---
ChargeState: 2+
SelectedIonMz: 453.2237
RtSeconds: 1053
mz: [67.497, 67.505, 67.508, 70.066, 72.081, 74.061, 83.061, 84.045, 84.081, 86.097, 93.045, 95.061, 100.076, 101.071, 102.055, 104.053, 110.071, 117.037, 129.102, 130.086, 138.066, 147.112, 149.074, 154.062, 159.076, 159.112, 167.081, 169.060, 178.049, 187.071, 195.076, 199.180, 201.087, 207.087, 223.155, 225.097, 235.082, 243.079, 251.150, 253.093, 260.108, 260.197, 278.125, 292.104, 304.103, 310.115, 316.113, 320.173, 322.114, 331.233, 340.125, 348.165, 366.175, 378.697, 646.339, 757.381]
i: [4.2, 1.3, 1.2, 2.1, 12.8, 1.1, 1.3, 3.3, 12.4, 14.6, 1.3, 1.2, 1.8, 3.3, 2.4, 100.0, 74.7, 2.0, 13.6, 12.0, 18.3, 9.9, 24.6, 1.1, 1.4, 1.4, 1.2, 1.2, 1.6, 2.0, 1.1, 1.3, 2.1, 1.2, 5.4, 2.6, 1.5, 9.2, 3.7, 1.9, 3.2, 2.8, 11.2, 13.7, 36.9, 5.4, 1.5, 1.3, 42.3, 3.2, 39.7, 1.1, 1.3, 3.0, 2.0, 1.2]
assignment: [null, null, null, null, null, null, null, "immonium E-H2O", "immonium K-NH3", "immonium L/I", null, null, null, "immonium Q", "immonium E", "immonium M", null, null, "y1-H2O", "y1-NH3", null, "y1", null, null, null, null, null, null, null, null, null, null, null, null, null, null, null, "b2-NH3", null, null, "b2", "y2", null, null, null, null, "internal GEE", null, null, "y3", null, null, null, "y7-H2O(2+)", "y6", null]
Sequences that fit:
1. MQGEEALK [fairly confident, 95%]
Modifications: none | Calculated monoisotopic mass: 904.4324 Da | Intensity explained: 37% | Bond coverage: 4 of 7 | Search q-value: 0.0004 | Protein: Histidine ammonia-lyase (hutH, A0A0B6AVK9) | Residues: 169-176 | Taxon: Priestia megaterium | Precursor neutral mass: 904.433 Da

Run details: The material is from Priestia megaterium NBRC 15308 = ATCC 14581. Recorded for this sample: strain: NBRC 15308 (ATCC 14581). Proteins were cut into peptides with trypsin. Acquired on Q Exactive.